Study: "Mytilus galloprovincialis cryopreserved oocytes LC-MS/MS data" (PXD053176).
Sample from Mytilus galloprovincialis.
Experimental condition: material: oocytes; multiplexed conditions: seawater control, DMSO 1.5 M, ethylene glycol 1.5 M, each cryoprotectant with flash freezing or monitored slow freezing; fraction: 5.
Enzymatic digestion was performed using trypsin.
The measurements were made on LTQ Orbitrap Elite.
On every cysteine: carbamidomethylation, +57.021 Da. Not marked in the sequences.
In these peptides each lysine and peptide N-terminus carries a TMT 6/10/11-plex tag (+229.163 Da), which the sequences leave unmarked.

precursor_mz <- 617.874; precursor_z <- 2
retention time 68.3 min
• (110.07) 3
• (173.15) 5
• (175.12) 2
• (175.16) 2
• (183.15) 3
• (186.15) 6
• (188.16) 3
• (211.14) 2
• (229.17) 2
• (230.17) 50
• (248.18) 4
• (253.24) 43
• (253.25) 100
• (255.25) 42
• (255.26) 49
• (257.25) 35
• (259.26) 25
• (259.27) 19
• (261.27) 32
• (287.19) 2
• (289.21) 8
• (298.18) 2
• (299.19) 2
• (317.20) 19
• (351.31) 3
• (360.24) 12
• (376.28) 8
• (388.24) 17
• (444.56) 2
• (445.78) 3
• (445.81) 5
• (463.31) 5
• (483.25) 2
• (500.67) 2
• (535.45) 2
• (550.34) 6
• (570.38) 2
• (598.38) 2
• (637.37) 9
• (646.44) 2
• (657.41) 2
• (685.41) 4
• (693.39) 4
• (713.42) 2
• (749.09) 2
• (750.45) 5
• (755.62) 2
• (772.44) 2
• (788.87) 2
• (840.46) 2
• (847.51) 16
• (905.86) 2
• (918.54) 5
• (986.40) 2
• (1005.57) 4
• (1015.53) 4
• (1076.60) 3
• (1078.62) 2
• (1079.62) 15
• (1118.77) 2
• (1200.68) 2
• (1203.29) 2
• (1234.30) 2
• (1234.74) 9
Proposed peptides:
1) SAPLSSSK - 99%
Formula: C48[13C]8H97N11[15N]2O17
Calculated mass: 1233.7334 Da
Share of listed intensity explained: 28%
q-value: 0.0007
Observed mass: 1233.733 Da
Identified fragments:
• (110.07) 3 "?"
• (173.15) 5 "?"
• (175.12) 2 "?"
• (175.16) 2 "?"
• (183.15) 3 "?"
• (186.15) 6 "?"
• (188.16) 3 "?"
• (211.14) 2 "?"
• (229.17) 2 "?"
• (230.17) 50 "tag ion"
• (248.18) 4 "?"
• (253.24) 43 "?"
• (253.25) 100 "?"
• (255.25) 42 "?"
• (255.26) 49 "?"
• (257.25) 35 "?"
• (259.26) 25 "?"
• (259.27) 19 "?"
• (261.27) 32 "?"
• (287.19) 2 "?"
• (289.21) 8 "a1"
• (298.18) 2 "?"
• (299.19) 2 "?"
• (317.20) 19 "b1"
• (351.31) 3 "?"
• (360.24) 12 "a2"
• (376.28) 8 "y1"
• (388.24) 17 "b2"
• (444.56) 2 "?"
• (445.78) 3 "?"
• (445.81) 5 "?"
• (463.31) 5 "y2"
• (483.25) 2 "?"
• (500.67) 2 "?"
• (535.45) 2 "?"
• (550.34) 6 "y3"
• (570.38) 2 "a4"
• (598.38) 2 "b4"
• (637.37) 9 "y4"
• (646.44) 2 "?"
• (657.41) 2 "a5"
• (685.41) 4 "b5"
• (693.39) 4 "?"
• (713.42) 2 "?"
• (749.09) 2 "?"
• (750.45) 5 "y5"
• (755.62) 2 "?"
• (772.44) 2 "b6"
• (788.87) 2 "?"
• (840.46) 2 "?"
• (847.51) 16 "y6"
• (905.86) 2 "?"
• (918.54) 5 "y7"
• (986.40) 2 "?"
• (1005.57) 4 "?"
• (1015.53) 4 "?"
• (1076.60) 3 "?"
• (1078.62) 2 "?"
• (1079.62) 15 "?"
• (1118.77) 2 "?"
• (1200.68) 2 "?"
• (1203.29) 2 "?"
• (1234.30) 2 "?"
• (1234.74) 9 "precursor"